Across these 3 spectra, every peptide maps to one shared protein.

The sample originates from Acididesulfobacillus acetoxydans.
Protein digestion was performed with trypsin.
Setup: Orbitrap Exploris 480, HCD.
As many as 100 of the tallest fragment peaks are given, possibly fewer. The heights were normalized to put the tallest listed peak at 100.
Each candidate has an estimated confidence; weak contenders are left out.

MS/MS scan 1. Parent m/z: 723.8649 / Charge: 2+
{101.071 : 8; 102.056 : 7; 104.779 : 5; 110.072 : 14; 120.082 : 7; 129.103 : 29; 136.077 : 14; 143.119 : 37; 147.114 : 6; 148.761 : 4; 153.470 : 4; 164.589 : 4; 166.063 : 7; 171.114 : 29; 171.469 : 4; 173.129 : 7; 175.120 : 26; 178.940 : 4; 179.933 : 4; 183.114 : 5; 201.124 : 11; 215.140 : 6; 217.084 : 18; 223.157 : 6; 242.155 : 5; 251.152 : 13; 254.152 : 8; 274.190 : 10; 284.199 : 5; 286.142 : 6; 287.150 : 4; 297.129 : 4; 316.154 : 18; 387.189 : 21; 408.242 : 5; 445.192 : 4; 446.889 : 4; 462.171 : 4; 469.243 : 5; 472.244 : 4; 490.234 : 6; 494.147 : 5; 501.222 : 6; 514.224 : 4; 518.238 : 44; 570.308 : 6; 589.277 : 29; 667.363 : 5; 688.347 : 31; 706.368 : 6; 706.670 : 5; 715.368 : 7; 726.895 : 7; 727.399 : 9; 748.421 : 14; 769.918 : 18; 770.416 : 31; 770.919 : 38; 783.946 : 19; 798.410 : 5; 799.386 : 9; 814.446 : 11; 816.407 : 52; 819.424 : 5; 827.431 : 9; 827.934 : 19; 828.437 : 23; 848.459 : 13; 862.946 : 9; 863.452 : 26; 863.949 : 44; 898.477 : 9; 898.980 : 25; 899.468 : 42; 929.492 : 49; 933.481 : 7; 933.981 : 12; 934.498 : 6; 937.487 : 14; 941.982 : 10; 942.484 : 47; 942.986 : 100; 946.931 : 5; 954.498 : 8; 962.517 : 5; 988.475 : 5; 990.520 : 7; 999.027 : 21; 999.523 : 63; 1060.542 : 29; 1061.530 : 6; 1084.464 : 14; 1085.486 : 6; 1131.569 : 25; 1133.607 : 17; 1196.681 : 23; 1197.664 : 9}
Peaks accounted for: 101.071 (imm. Q); 175.120 (y1); 217.084 (b2); 286.142 (internal DVA); 316.154 (b3); 387.189 (b4); 501.222 (y4-NH3); 518.238 (y4); 589.277 (y5); 688.347 (y6); 799.386 (y7-NH3); 816.407 (y7); 929.492 (b9); 1060.542 (y9); 1131.569 (y10)
Putative IDs: {"TDVAMIQVAPMDR": "very strong, 99%"}

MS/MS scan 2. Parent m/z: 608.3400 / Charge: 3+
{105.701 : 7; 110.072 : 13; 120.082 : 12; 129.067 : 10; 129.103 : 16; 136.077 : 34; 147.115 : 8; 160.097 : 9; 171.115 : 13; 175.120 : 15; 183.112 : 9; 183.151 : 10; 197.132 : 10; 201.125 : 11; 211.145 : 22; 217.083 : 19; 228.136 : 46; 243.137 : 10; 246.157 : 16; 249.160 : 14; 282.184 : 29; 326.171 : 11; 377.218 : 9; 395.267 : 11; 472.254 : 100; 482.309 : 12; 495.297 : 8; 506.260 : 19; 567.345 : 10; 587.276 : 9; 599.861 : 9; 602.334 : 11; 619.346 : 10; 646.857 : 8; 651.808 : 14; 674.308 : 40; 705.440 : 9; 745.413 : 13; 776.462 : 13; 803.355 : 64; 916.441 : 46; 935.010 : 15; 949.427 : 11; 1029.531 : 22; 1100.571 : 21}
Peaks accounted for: 129.067 (b2); 171.115 (internal AV); 175.120 (y1); 183.151 (internal PL-CO); 211.145 (internal PL); 217.083 (internal ES); 228.136 (b3); 243.137 (internal LE); 246.157 (y2); 282.184 (internal APL); 395.267 (internal PLAI); 472.254 (y4); 495.297 (b6-H2O); 506.260 (y9-H2O^2+); 587.276 (y5); 602.334 (parent-H2O^3+); 646.857 (y12-H2O^2+); 674.308 (y6); 705.440 (b8-H2O); 776.462 (b9-H2O); 803.355 (y7); 916.441 (y8); 1029.531 (y9); 1100.571 (y10)
Putative IDs: {"GAVLTAPLAILESDPEAR": "very strong, 99%"}

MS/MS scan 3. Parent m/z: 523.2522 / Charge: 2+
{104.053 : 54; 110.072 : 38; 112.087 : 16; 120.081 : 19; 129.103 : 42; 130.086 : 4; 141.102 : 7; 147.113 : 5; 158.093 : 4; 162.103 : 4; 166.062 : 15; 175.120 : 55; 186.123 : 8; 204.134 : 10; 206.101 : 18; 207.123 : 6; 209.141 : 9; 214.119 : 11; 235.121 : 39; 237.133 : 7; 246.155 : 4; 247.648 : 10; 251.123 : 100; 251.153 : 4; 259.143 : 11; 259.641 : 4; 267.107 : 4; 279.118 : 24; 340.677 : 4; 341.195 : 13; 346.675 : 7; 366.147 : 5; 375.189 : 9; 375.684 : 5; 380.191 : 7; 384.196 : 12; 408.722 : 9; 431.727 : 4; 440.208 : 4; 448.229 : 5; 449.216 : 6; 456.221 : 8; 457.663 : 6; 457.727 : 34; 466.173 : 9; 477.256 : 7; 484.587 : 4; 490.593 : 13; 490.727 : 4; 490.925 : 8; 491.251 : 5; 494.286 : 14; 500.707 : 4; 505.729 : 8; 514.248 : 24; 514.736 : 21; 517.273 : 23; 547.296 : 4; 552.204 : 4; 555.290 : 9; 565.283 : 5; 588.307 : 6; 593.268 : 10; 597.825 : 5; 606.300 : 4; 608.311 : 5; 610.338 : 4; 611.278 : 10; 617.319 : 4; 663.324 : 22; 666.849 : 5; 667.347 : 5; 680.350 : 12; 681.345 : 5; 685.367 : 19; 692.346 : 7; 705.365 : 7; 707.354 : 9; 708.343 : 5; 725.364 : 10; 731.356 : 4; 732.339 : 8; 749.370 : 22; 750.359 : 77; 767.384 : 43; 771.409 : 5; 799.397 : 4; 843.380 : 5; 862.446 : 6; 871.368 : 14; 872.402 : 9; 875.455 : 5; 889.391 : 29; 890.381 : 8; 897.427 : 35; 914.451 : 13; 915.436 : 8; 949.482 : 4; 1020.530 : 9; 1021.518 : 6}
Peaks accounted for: 104.053 (imm. M); 112.087 (imm. R-NH3); 120.081 (imm. F); 158.093 (y1-NH3); 175.120 (y1); 251.123 (a2); 279.118 (b2); 340.677 (y5^2+); 366.147 (b3); 375.189 (y6-H2O^2+); 375.684 (y6-NH3^2+); 384.196 (y6^2+); 449.216 (y7-NH3^2+); 457.727 (y7^2+); 477.256 (y3-NH3); 494.286 (y3); 514.248 (parent-H2O^2+); 514.736 (parent-NH3^2+); 552.204 (b5); 606.300 (y4-NH3); 663.324 (y5-NH3); 680.350 (y5); 749.370 (y6-H2O); 750.359 (y6-NH3); 767.384 (y6); 843.380 (a7); 871.368 (b7); 897.427 (y7-NH3); 914.451 (y7)
Putative IDs: {"MFSGEYRR": "very strong, 98%"}

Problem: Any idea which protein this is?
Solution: Probable butyrate:acetyl-CoA coenzyme A-transferase (DEACI_2849, A0A8S0WH28).

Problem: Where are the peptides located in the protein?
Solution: MFSGEYRR (1-8), GAVLTAPLAILESDPEAR (56-73), TDVAMIQVAPMDR (115-127).

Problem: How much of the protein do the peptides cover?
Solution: 39 of 444 residues covered (9%).